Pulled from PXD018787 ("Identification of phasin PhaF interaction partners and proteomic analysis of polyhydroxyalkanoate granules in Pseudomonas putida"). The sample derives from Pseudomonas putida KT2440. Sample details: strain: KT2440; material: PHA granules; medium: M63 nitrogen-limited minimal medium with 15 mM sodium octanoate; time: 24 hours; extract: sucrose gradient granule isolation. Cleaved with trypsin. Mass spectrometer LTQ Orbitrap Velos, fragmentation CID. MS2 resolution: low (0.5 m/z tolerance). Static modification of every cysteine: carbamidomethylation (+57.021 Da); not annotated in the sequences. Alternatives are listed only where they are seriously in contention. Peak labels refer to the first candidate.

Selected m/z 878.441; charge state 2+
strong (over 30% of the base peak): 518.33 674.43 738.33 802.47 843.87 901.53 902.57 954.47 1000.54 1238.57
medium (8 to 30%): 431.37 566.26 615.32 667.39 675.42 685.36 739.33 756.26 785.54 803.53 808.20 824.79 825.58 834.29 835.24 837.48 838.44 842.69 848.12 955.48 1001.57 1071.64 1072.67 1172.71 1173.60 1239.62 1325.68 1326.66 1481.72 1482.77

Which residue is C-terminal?
K, lysine.

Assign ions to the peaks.
y(4) 431.37, y(5) 518.33, y(7) 674.43, y(8) 802.47, y(9) 901.53, y(10) 1000.54, y(11) 1071.64, y(12) 1172.71, b(7) 685.36, b(8) 756.26, b(10) 954.47, b(13) 1238.57, b(14) 1325.68, b(16) 1481.72, y(8)-NH3 785.54, b(6)-H2O 566.26, b(7)-H2O 667.39, b(8)-H2O 738.33, b(9)-H2O 837.48, y(7) iso1 675.42, y(8) iso1 803.53, b(9)-H2O iso1 838.44, y(9) iso1 902.57, b(10) iso1 955.48, y(10) iso1 1001.57, y(11) iso1 1072.67, y(12) iso1 1173.60, b(13) iso1 1239.62, b(14) iso1 1326.66, b(16) iso1 1482.77

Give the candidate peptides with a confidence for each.
(pyro)-QEANSATAVVQGVSGVQK
Confidence in the match: very high

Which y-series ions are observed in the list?
y4, y5, y7, y8, y9, y10, y11 and y12.

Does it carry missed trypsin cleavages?
Zero missed sites.

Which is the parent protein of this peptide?
Lipoprotein (PP_1322, Q88N90), residues 166 to 183.

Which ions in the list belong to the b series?
b7, b8, b10, b13, b14 and b16.